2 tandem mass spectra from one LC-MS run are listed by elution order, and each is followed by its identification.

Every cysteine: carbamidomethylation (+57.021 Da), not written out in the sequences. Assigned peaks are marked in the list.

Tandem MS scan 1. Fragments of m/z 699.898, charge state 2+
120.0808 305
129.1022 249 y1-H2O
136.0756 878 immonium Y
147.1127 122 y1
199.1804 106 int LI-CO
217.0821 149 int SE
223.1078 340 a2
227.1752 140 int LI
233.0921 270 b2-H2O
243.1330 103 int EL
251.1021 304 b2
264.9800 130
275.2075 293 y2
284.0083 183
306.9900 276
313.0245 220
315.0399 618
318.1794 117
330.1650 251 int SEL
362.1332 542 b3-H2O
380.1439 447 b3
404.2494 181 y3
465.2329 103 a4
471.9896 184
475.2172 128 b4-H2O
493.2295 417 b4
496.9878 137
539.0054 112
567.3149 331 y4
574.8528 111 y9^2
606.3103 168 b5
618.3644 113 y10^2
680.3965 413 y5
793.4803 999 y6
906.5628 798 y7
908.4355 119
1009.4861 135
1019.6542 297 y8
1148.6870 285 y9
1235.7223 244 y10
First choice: YSELIILYEKK (0.99)
PTMs: none
Matched intensity: 78%
Stretches of unproven order: none

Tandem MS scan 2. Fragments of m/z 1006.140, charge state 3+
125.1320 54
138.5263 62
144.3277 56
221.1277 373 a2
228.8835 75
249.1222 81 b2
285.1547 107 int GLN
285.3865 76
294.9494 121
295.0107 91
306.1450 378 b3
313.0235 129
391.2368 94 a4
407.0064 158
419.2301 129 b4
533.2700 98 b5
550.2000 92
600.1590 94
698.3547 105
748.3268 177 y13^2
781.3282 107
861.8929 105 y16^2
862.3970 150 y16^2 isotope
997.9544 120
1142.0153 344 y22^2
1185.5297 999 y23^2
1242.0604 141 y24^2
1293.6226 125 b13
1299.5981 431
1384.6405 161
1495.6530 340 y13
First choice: TFGLNLSSDSSALGAVASDSEQSKTEEER selected as M+1 (0.90)
PTMs: none
Matched intensity: 65%
Stretches of unproven order: T1-F2, S8-L13, G14-V16, A17-R29

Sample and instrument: Sample origin: Homo sapiens. For digestion, trypsin was used. Peptide fragmentation: HCD.